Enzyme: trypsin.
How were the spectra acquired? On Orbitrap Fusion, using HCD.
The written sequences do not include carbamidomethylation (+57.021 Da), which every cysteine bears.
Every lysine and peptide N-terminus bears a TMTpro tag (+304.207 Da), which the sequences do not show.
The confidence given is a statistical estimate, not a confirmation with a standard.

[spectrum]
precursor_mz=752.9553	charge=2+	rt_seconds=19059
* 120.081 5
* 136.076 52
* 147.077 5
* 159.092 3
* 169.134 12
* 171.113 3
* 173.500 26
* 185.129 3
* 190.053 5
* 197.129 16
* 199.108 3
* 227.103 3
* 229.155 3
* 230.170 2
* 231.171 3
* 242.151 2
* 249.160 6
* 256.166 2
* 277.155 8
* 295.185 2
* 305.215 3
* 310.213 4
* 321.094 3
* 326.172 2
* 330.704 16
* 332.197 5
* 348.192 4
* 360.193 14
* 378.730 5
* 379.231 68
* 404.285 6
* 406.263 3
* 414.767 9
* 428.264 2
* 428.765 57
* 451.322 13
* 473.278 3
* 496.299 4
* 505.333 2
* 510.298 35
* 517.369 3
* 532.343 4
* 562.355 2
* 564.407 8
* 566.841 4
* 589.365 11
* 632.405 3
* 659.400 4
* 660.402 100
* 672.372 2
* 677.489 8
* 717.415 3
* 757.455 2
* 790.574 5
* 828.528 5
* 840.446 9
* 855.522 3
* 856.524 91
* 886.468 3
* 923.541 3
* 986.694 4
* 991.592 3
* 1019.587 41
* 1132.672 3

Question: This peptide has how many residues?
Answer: 13 residues long.

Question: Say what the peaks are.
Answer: y2 (231.171), b1 (404.285), b3 (532.343), b4 (589.365), b5 (660.402), b6 (757.455), b7 (856.524), b8 (1019.587), b9 (1132.672), a5 (632.405), a7 (828.528), a8 (991.592), internal PV-28 (169.134), internal AV (171.113), internal LA (185.129), internal PV (197.129), internal AAV (242.151), internal YL-28 (249.160), internal LAA (256.166), internal YL (277.155), internal YLA (348.192), internal PVY (360.193), internal PVYL (473.278), imm. Y (136.076), whole tag (305.215)

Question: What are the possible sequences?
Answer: VGAGAPVYLAAVL, secure, 99%

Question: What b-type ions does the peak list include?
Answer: b1, b3, b4, b5, b6, b7, b8 and b9.

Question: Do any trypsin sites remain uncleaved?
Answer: Missed sites: 0.

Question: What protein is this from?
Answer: Histone H2A type 1-B (H2ac4, C0HKE1), residues 44 to 56; number of other genes with the same peptide: 6.